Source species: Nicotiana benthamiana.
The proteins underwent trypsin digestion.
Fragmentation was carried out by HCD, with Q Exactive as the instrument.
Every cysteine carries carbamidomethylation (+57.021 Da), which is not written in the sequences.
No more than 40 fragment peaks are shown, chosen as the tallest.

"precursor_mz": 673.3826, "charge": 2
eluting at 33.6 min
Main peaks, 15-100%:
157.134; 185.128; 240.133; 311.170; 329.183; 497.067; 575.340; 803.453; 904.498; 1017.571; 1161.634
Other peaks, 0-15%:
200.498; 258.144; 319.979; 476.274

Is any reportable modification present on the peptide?
Affirmative: deamidation on Q10.

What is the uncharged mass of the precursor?
The m/z less the proton mass (1.00728), all multiplied by 2, is 1344.751 Da.

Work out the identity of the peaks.
476.274 = y4; 575.340 = y5 +V; 803.453 = y7 +EV; 904.498 = y8 +T; 1017.571 = y9 +I; 1161.634 = y11 +GS; 185.128 = b2 +AL; 329.183 = b4 +GS; 311.170 = b4-H2O; 157.134 = a2; 240.133 = internal LGS-H2O; 258.144 = internal LGS

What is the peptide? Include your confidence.
ALGSITEVVQ(deam)TVK - 0.95

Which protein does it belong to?
non-specific serine/threonine protein kinase (LOC104250174, A0A1U7Z0Z6, Nicotiana sylvestris), residues 300 to 312 (not unique: other genes encoding it, 2).